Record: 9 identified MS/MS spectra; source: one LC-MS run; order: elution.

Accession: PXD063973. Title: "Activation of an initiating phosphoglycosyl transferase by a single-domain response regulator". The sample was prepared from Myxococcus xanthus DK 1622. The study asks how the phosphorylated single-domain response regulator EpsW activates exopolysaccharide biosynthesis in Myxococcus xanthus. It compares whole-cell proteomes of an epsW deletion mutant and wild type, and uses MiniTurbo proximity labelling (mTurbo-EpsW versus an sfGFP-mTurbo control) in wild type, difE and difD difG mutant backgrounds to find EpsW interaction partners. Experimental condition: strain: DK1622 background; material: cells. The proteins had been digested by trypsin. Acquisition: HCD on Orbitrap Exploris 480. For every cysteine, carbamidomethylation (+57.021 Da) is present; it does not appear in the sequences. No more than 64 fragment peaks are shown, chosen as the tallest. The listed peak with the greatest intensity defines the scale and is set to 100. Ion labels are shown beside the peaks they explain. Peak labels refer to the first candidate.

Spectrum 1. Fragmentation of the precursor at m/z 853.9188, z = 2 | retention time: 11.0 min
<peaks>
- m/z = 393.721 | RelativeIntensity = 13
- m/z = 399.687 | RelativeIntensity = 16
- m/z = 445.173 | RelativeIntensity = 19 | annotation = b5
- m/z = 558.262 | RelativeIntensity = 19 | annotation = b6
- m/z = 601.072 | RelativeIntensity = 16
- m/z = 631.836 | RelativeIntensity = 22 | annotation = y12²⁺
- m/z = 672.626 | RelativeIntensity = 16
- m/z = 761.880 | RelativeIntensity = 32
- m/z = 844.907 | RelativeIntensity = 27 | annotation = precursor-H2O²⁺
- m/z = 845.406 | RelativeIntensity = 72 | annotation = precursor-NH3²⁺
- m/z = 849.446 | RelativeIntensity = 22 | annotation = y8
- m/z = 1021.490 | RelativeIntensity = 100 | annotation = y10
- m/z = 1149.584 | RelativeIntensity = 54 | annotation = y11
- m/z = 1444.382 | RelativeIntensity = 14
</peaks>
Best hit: ANGSDIKGDSTQTSLGR
Estimated confidence: 90%
Modified residues: none
From protein: Protein ImpD (MXAN_4809, Q1D303)
Residues: 11-27

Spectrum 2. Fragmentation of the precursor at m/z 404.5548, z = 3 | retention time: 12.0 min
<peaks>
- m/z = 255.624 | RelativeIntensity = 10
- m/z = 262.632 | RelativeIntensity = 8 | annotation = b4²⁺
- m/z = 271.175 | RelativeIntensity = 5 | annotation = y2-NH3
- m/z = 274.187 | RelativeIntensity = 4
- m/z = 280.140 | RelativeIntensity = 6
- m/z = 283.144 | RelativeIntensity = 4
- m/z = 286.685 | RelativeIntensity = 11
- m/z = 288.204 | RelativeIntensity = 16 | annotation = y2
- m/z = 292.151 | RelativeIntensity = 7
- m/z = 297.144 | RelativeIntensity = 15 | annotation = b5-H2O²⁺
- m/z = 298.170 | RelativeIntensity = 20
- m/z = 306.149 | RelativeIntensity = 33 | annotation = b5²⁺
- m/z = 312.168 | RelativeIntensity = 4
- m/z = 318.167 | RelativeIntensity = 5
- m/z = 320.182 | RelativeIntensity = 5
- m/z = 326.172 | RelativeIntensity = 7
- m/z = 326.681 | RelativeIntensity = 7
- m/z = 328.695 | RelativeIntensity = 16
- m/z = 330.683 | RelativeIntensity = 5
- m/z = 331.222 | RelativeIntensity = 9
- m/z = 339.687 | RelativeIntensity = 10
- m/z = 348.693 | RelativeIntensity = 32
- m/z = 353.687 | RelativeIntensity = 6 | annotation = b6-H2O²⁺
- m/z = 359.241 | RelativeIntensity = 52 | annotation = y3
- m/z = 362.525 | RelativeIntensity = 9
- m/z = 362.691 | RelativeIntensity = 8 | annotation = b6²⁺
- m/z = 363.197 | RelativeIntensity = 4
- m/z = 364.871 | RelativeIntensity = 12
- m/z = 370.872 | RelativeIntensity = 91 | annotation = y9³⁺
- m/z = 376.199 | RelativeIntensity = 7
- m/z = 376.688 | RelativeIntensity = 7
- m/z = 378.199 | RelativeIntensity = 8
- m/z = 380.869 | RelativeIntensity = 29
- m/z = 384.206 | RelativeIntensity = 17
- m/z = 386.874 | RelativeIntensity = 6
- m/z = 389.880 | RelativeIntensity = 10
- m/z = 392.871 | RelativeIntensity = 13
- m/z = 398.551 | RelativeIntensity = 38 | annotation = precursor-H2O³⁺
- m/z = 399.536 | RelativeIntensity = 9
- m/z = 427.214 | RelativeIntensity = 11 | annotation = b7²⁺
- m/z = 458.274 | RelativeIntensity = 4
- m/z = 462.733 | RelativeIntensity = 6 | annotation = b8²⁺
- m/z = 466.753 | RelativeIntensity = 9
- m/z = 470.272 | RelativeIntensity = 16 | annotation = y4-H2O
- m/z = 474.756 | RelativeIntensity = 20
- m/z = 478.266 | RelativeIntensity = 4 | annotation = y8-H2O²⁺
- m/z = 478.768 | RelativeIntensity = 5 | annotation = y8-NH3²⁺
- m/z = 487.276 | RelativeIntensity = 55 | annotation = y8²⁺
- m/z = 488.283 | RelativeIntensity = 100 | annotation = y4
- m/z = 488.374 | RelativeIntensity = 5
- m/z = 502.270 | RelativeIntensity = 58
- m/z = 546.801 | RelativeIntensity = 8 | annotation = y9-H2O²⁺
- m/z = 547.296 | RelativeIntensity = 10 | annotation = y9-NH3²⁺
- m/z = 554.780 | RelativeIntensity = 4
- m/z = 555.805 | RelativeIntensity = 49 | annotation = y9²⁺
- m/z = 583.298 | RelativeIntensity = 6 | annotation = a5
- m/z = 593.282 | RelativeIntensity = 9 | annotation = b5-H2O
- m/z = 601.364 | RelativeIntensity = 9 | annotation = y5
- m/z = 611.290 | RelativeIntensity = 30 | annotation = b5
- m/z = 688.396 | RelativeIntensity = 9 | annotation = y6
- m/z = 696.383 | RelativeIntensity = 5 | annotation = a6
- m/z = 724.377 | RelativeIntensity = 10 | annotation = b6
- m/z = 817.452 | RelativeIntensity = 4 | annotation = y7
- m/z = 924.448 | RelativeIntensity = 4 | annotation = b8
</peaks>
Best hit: THRESIEALR
Estimated confidence: 99%
Modified residues: none
From protein: Myo-inositol-1-phosphate synthase (MXAN_0452, Q1DF51)
Residues: 139-148

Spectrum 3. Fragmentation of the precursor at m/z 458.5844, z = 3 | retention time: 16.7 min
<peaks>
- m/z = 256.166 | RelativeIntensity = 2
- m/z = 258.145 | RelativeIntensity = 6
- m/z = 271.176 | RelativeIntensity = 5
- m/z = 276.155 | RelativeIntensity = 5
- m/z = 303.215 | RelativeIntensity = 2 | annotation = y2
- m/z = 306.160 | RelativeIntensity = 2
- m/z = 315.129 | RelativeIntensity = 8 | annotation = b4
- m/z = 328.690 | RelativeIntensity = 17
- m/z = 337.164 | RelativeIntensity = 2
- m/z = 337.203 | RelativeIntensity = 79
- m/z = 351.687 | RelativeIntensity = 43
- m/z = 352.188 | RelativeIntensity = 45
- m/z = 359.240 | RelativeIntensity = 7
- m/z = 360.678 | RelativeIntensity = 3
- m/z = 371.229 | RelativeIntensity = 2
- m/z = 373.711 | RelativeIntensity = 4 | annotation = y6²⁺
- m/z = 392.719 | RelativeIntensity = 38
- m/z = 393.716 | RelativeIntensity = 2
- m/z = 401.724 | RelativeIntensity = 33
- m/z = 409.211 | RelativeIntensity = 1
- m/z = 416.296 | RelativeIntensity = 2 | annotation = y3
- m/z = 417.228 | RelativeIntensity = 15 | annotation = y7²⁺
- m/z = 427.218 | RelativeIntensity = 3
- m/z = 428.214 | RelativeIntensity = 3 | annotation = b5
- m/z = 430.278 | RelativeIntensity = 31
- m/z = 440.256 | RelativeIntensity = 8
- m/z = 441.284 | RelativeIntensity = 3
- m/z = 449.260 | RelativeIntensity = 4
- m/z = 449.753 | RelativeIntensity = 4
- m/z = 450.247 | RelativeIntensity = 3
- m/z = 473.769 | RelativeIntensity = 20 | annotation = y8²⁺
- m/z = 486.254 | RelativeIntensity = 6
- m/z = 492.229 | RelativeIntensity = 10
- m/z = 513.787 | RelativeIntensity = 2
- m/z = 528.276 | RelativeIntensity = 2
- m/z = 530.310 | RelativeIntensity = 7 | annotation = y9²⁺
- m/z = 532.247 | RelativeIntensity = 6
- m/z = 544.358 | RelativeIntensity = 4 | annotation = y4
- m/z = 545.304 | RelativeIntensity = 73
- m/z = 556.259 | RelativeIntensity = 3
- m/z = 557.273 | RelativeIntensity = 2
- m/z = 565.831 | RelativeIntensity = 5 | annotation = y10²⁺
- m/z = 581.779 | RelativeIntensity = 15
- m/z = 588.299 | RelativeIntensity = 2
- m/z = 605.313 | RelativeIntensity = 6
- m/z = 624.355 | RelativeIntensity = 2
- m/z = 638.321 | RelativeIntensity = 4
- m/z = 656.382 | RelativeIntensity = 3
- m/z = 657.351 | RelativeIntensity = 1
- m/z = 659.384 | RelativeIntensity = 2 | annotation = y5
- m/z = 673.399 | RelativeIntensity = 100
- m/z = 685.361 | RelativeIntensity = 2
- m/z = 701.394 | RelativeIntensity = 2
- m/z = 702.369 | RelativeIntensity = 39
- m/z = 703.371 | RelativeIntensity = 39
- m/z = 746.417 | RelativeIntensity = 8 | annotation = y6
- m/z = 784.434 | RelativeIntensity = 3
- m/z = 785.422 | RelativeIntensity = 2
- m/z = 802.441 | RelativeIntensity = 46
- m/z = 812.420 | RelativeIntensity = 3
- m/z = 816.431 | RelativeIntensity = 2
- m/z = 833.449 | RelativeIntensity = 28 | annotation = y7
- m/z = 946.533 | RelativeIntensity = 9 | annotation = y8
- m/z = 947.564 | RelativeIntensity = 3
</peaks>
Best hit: DGAAIISSDQIKR
Estimated confidence: 90%
Modified residues: none
From protein: Chalcone isomerase domain-containing protein (MXAN_4947, Q1D2M0)
Residues: 67-79

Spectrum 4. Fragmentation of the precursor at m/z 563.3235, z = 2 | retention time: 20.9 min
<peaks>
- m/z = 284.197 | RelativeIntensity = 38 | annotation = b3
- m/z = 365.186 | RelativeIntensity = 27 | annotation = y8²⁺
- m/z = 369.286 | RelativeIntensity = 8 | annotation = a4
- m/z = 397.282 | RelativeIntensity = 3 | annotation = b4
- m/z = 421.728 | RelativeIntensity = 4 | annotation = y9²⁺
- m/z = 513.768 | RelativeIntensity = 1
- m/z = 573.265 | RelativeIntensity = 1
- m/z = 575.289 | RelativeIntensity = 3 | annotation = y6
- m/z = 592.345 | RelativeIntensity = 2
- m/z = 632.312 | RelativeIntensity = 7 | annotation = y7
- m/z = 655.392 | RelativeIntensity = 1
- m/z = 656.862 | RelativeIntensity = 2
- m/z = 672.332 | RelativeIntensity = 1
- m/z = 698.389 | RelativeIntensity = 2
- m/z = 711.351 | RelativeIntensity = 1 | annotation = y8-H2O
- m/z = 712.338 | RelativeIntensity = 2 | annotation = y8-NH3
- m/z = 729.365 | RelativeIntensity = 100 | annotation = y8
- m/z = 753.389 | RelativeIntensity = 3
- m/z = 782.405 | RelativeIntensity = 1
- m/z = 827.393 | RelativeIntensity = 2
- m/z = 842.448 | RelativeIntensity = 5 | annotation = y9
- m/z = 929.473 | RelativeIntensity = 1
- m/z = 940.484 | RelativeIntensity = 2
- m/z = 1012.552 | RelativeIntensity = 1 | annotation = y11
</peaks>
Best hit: LGIIPGGGGTQR
Estimated confidence: 90%
Modified residues: none

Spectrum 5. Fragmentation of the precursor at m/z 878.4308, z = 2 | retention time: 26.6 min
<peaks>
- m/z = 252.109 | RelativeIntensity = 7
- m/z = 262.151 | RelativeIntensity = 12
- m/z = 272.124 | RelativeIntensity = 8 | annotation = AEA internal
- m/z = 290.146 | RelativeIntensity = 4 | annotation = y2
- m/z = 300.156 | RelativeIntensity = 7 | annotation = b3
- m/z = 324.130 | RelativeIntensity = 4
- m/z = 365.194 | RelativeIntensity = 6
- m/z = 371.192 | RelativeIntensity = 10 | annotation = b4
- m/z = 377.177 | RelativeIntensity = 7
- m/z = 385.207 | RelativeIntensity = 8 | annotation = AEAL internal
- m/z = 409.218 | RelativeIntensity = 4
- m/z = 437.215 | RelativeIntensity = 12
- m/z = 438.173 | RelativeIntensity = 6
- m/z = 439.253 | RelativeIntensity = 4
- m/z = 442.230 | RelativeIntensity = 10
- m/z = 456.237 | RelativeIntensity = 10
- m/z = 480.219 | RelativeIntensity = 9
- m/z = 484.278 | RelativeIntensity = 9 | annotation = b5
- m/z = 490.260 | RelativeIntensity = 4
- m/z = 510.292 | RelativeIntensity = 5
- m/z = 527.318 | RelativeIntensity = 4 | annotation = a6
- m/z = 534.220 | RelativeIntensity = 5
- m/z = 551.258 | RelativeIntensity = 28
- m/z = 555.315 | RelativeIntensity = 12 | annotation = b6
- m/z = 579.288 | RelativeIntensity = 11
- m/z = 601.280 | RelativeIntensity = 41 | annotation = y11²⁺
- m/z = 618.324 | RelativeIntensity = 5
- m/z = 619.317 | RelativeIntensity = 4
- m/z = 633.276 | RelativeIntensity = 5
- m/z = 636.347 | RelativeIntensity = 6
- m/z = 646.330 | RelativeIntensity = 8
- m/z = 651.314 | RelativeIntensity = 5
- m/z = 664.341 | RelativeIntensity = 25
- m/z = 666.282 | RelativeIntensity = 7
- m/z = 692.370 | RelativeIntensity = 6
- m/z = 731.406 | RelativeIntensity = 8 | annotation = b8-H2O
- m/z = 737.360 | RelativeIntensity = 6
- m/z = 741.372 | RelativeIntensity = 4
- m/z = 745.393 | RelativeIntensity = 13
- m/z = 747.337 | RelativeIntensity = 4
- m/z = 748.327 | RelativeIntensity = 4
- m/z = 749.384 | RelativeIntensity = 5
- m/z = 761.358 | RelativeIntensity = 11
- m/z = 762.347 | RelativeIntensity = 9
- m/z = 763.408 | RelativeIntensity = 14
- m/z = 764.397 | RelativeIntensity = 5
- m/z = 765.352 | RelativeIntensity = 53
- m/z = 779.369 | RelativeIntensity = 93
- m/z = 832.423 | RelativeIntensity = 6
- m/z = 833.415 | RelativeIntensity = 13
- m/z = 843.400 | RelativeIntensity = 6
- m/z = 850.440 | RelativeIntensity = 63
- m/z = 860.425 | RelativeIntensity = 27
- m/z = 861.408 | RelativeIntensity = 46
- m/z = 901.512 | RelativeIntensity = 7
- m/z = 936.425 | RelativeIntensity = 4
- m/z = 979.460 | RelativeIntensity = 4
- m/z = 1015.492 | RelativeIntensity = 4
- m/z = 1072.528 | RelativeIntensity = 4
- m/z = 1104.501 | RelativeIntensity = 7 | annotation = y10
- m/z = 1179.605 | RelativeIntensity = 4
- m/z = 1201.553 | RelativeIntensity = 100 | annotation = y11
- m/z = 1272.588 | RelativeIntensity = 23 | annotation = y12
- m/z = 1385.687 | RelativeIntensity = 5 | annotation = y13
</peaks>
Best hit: VAEALAPPAIEMSADDR
Estimated confidence: 90%
Modified residues: none
From protein: Tetratricopeptide repeat protein (MXAN_6891, Q1CX67)
Residues: 262-278

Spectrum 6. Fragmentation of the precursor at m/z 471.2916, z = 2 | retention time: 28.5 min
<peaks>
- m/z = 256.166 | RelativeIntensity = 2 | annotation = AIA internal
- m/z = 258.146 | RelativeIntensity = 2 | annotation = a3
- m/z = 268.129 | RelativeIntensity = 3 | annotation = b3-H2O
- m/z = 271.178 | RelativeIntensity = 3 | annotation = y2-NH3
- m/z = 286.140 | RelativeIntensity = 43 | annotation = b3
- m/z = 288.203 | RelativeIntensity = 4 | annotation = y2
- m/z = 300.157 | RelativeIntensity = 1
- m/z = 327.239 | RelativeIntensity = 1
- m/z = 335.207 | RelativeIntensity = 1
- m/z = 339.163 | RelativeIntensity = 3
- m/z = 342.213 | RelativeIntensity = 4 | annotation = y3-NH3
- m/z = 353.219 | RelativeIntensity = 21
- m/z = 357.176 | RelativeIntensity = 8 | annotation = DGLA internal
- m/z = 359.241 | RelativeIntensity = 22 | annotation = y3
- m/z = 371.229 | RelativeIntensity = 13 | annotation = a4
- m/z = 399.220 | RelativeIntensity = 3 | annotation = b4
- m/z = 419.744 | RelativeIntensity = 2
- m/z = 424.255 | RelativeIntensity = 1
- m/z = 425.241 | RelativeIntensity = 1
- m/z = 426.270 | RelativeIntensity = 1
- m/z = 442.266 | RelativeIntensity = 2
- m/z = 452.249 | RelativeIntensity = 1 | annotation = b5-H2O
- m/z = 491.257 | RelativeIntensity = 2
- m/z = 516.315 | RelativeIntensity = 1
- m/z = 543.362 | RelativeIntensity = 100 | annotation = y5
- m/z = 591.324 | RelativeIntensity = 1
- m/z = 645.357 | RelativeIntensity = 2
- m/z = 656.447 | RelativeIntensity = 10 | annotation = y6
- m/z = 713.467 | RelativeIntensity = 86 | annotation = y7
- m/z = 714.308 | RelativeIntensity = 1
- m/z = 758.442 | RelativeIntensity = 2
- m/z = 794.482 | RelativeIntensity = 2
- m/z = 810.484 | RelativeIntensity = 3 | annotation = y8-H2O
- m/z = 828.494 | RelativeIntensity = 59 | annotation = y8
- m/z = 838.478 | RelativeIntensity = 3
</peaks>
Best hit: LDGLAIALR
Estimated confidence: 99%
Modified residues: none
From protein: DNA ligase (ligA, Q1D0P7)
Residues: 118-126

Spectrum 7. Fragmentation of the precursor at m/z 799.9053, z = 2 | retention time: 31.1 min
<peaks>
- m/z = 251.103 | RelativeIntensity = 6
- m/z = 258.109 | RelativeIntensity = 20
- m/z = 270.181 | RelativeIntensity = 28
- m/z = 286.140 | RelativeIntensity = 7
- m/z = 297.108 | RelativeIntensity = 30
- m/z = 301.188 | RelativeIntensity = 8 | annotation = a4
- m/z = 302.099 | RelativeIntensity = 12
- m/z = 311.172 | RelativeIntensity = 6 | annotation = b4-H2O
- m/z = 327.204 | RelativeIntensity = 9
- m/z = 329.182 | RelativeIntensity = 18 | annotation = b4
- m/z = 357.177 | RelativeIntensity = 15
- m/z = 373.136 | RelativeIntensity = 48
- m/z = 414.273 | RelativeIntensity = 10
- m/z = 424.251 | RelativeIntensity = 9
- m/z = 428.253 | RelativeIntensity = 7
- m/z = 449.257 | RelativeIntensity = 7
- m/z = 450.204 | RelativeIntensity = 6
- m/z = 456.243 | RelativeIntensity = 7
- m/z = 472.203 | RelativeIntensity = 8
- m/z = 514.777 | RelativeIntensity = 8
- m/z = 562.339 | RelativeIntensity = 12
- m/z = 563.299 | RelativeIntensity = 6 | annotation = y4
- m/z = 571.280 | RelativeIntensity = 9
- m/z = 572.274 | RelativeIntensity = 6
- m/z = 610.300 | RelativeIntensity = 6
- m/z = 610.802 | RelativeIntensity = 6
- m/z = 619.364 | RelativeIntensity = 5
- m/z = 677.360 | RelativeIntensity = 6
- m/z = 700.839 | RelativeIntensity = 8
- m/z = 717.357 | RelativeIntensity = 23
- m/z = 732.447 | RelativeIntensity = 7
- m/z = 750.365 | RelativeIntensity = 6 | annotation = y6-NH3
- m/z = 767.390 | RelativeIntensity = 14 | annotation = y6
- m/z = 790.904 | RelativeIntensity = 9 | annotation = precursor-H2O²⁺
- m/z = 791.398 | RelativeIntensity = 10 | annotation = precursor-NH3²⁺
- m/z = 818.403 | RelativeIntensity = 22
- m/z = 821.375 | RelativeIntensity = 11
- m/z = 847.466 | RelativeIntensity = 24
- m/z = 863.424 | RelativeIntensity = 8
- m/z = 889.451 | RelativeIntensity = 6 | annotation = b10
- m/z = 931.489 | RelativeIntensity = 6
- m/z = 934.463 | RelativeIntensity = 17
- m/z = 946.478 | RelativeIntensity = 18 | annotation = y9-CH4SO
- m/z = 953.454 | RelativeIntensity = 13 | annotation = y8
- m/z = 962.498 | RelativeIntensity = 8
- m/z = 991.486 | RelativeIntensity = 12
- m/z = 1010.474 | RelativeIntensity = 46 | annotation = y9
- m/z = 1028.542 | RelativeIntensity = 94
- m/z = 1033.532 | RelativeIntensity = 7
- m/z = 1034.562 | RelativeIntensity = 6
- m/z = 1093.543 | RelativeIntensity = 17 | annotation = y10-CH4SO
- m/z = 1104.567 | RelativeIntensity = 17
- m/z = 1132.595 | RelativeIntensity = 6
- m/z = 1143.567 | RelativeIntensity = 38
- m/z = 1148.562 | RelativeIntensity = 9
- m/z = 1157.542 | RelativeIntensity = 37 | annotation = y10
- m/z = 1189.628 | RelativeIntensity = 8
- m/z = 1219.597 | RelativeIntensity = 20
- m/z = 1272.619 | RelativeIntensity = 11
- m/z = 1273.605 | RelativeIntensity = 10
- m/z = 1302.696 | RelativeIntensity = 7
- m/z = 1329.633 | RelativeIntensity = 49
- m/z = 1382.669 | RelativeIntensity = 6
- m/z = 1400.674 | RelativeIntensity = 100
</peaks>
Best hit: LGTGLFGGEGFIM[Oxidation]QR
Estimated confidence: 99%
Modified residues: oxidation on M13
From protein: TIGR00266 family protein (MXAN_0412, Q1DF90)
Residues: 138-152

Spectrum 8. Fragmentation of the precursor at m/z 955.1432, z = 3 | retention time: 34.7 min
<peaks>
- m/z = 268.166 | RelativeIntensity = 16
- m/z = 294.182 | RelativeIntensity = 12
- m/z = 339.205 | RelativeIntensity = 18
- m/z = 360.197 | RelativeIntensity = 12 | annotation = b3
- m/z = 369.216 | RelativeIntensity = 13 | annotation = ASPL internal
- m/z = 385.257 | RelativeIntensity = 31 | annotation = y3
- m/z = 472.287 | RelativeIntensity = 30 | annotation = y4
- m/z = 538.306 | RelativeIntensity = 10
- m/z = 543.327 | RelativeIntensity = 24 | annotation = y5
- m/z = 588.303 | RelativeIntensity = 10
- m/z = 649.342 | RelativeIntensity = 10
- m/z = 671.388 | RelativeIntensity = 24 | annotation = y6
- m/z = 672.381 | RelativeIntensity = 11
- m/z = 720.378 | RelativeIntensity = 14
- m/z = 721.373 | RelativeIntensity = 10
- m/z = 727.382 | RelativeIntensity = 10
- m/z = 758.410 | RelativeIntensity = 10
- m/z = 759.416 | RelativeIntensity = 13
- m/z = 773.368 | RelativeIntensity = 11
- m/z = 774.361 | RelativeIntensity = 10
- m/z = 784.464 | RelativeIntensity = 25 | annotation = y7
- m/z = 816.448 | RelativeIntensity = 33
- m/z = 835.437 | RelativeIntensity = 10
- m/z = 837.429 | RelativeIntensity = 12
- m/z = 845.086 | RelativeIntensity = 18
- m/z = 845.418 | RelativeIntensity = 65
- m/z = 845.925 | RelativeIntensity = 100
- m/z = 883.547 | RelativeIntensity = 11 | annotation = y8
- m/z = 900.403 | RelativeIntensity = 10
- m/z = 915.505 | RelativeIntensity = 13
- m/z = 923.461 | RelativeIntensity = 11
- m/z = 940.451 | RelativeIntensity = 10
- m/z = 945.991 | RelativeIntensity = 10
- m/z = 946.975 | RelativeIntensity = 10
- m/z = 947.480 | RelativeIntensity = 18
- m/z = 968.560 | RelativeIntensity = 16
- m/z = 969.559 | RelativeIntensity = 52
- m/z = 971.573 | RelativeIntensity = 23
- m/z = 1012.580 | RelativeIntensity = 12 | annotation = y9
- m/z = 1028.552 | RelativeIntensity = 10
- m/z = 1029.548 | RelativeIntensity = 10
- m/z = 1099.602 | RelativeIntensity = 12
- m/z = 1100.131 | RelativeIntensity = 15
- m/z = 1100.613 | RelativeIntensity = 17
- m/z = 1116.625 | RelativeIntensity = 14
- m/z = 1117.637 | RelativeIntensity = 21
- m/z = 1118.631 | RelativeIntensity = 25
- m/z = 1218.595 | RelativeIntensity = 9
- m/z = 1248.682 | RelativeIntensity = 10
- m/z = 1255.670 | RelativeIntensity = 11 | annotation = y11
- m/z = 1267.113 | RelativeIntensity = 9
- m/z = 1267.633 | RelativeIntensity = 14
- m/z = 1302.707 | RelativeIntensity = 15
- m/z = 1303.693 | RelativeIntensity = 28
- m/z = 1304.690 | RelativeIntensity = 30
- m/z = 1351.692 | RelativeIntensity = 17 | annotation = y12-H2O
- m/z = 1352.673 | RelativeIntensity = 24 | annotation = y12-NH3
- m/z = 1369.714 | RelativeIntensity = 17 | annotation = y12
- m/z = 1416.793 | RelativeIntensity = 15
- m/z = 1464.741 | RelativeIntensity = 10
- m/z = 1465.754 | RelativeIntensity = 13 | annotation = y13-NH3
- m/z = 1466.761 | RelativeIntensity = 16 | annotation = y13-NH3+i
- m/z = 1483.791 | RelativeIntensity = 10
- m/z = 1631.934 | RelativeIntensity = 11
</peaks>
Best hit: M[Oxidation]LVEDLGSTNGTFLNDQEVLQASPLR
Estimated confidence: 90%
Modified residues: oxidation on M1
From protein: diguanylate cyclase (MXAN_1525, Q1DC46)
Residues: 137-162

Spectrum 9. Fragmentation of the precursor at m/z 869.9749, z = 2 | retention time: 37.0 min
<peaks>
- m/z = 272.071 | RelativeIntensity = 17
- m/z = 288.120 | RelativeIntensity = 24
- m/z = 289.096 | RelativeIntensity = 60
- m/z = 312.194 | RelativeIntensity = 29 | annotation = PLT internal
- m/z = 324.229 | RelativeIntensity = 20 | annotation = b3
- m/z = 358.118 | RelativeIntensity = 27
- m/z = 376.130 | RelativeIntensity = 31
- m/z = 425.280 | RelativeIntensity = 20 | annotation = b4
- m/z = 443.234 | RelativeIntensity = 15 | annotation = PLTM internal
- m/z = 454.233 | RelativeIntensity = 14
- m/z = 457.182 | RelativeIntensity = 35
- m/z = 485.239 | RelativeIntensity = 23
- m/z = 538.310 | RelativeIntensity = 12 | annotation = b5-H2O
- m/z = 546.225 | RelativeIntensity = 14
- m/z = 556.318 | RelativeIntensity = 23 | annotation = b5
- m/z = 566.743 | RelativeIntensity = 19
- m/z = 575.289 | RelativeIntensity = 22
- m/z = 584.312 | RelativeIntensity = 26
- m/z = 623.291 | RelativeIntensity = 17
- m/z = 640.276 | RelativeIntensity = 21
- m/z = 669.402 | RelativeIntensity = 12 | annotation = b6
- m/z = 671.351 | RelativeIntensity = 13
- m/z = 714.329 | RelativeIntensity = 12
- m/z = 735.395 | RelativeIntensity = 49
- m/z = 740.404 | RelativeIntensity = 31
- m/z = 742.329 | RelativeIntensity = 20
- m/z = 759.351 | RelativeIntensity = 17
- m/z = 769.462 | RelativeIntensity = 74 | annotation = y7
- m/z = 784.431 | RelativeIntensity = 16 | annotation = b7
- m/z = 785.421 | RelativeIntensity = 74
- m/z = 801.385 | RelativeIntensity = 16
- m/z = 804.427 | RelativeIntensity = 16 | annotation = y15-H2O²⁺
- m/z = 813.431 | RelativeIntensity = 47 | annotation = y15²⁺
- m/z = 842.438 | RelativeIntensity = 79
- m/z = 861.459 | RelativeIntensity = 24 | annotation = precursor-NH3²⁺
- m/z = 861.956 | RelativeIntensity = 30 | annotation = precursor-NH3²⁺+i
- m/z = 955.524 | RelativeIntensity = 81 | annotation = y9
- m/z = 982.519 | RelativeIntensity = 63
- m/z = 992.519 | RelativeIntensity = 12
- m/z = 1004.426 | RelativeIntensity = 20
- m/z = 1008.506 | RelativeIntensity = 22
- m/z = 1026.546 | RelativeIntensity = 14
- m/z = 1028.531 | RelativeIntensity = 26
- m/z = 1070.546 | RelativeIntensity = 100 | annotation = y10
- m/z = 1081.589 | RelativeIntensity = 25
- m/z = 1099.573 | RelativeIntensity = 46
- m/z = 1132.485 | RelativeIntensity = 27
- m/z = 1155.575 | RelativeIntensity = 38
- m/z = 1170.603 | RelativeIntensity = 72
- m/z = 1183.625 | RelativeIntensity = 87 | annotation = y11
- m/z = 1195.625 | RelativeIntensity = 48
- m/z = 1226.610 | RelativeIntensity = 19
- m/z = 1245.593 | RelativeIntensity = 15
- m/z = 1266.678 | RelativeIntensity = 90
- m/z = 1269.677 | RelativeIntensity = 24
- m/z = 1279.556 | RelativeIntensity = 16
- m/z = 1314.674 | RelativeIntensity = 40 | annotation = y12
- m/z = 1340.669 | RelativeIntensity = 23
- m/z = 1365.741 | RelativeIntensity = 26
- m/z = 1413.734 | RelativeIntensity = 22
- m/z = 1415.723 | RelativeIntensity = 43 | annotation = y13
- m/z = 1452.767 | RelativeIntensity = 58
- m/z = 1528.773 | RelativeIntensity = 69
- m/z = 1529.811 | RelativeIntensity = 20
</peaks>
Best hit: IPLTMLDGEPAAELLR
Estimated confidence: 90%
Modified residues: none
From protein: Lipoprotein (MXAN_6185, Q1CZ57)
Residues: 133-148
Probably mixed in: VIDGSVAADFTYEIIK [z=2] - y8 1028.531, y9 1099.573, y10 1170.603, y11 1269.677, y13 1413.734